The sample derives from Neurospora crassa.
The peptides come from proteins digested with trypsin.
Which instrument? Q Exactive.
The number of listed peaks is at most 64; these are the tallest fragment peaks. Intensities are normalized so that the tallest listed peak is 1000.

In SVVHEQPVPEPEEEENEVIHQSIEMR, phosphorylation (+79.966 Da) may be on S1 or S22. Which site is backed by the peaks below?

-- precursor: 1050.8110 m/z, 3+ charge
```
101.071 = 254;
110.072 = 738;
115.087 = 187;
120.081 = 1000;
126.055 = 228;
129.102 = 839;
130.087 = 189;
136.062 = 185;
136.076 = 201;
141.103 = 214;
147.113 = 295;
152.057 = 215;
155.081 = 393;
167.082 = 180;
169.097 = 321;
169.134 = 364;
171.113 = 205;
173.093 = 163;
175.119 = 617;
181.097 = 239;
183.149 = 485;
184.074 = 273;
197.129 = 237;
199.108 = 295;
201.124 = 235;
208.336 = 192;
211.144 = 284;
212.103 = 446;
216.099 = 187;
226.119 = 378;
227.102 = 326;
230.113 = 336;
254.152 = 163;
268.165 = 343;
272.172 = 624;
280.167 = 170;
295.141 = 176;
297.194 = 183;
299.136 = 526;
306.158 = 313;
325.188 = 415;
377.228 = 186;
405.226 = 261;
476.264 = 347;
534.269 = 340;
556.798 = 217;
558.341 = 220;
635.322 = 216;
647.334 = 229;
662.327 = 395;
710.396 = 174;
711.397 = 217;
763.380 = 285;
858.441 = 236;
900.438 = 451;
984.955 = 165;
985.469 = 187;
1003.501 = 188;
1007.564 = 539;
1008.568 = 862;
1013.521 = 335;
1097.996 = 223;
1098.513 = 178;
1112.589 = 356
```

A modification at S1 accounts for y7 at 900.438, y8 at 1013.521 and y9 at 1112.589, whereas one at S22 does not. The site is S1: S(ph)VVHEQPVPEPEEEENEVIHQSIEMR.

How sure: 99%
Identified fragments: 101.071 -> imm(Q), 110.072 -> imm(H), 169.097 -> b2-H3PO4, 175.119 -> y1, 268.165 -> b3-H3PO4, 306.158 -> y2, 325.188 -> internal QPV, 405.226 -> b4-H3PO4, 534.269 -> b5-H3PO4, 556.798 -> y9++, 635.322 -> y5, 662.327 -> b6-H3PO4, 763.380 -> y6, 858.441 -> b8-H3PO4, 900.438 -> y7, 984.955 -> y16++, 1013.521 -> y8, 1097.996 -> y18++, 1112.589 -> y9